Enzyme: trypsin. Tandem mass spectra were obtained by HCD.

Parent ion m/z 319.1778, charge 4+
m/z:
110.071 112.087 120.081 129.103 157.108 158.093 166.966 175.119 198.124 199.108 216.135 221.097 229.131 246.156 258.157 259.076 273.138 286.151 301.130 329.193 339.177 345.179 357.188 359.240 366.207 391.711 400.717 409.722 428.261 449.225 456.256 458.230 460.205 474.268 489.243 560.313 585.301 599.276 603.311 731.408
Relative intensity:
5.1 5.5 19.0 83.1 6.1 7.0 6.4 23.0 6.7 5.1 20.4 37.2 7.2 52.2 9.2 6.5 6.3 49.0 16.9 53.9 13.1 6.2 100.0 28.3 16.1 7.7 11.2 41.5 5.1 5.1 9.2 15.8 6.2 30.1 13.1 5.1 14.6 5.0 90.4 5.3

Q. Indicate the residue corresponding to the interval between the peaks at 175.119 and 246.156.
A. The distance between the peaks is 71.037, which fits the residue mass of alanine (A), 71.037.

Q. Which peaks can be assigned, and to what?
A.
357.188	b3
603.311	y5
329.193	a3
246.156	y2
286.151	b2
409.722	y7²⁺
474.268	y4
359.240	y3
175.119	y1
216.135	internal SK
366.207	y6²⁺
458.230	b8²⁺
585.301	y5-H2O
339.177	b3-H2O
400.717	b7²⁺
258.157	a2
456.256	b4
391.711	b7-H2O²⁺
229.131	y2-NH3
158.093	y1-NH3
198.124	internal SK-H2O
345.179	internal SKE
460.205	internal SKED
157.108	y1-H2O
112.087	Imm-R-NH3
731.408	y6
428.261	a4
449.225	b8-H2O²⁺

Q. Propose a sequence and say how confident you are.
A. REAVSKEDLAR, probability 99%

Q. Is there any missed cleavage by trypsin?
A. Yes, 2; the enzyme did not cut after R1 and K6.

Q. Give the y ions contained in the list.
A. y1, y2, y3, y4, y5, y6 and y7.

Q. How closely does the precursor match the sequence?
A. With a calculated m/z of 319.1769, the error comes to +2.7 ppm.

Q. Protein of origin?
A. Pantothenate kinase 2, mitochondrial (PANK2, Q9BZ23), residues 481 to 491.